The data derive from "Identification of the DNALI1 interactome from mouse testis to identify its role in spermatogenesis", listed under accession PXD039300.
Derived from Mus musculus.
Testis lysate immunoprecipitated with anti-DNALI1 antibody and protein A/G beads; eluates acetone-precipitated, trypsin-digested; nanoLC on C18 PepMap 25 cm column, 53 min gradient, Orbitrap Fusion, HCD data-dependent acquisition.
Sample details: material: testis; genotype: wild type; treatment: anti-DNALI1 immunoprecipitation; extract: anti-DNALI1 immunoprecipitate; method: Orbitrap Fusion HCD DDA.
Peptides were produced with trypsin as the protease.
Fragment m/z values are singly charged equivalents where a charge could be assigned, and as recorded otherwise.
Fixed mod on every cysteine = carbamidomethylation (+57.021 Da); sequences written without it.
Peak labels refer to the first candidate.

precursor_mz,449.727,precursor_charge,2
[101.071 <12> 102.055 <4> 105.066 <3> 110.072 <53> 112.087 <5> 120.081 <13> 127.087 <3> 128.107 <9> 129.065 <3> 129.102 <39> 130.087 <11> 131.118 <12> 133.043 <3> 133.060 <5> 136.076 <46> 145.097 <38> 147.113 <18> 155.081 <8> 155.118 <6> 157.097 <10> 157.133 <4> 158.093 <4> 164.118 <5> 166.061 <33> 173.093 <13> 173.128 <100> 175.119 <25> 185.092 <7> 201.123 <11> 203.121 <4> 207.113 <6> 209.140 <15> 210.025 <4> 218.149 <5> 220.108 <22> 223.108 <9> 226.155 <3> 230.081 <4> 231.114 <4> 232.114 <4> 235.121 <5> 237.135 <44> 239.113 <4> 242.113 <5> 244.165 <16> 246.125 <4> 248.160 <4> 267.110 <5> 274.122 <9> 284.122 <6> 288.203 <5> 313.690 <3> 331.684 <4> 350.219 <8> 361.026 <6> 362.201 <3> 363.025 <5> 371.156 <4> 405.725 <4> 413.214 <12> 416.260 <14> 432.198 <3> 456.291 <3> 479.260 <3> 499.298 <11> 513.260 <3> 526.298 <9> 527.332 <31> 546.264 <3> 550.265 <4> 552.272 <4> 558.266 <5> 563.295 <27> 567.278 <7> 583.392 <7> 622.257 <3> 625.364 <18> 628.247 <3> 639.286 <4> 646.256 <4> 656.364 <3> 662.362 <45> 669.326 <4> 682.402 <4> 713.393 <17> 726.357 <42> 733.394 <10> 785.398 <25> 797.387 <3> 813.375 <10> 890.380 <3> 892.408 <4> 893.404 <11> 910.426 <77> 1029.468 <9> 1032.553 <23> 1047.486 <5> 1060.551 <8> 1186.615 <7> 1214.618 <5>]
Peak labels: 175.119 y1 | 288.203 y2 | 416.260 y3 | 563.295 y4 | 726.357 y5 | 797.387 y6 | 173.093 b2 | 158.093 y1-NH3 | 499.298 y4-CH4SO | 546.264 y4-NH3 | 662.362 y5-CH4SO | 733.394 y6-CH4SO | 155.081 b2-H2O | 145.097 a2 | 101.071 immonium Q | 112.087 immonium R-NH3 | 136.076 immonium Y
Top hit: TAYM(ox)QLR (prob. 0.95)
Modifications: oxidation on M4
Molecular formula: C38H63N11O12S
Calculated mass: 897.4378 Da
Share of listed intensity explained: 26%
Bonds covered: 6 of 6
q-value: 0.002
Neutral mass: 897.439 Da
Peptide ends: one end was not made by the enzyme